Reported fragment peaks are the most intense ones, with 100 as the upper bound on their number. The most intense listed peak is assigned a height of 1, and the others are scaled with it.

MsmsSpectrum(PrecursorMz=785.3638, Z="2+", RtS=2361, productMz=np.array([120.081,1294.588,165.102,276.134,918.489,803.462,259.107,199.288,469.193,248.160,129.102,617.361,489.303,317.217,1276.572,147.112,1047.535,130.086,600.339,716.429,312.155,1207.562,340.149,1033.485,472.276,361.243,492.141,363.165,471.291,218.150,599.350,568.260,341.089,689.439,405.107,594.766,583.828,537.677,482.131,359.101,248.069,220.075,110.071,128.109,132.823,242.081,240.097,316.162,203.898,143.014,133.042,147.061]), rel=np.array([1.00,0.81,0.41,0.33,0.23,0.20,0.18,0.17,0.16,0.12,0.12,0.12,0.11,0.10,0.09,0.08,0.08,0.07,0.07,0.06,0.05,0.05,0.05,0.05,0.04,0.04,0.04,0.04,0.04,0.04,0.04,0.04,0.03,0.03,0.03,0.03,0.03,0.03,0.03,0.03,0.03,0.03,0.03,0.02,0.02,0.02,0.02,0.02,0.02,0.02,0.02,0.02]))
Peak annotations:
mz,ion
147.112,y1
248.160,y2
361.243,y3
489.303,y4
617.361,y5
716.429,y6
803.462,y7
918.489,y8
1047.535,y9
1207.562,y10
1294.588,y11
276.134,b2
363.165,b3
129.102,y1-H2O
130.086,y1-NH3
471.291,y4-H2O
472.276,y4-NH3
599.350,y5-H2O
600.339,y5-NH3
1276.572,y11-H2O
259.107,b2-NH3
220.075,int. SC[Carbamidomethyl]-CO
248.069,int. SC[Carbamidomethyl]
405.107,int. C[Carbamidomethyl]ED
492.141,int. SC[Carbamidomethyl]ED
120.081,imm(F)
133.042,imm(C(cam))
Assignment: FQSC[Carbamidomethyl]EDSVQQLTK (high, 99%)
Elemental formula: C65H104N18O25S
Error: -0.7 ppm
Matched intensity: 73%
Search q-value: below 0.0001
Residues whose order the peaks leave open: F1-Q2

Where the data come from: Source organism: Schistosoma mansoni. The sample: material: esophageal fragment of adult worm; time: adult, 45 days after mouse infection. Cleaved with trypsin. Analysis was carried out on Q Exactive HF.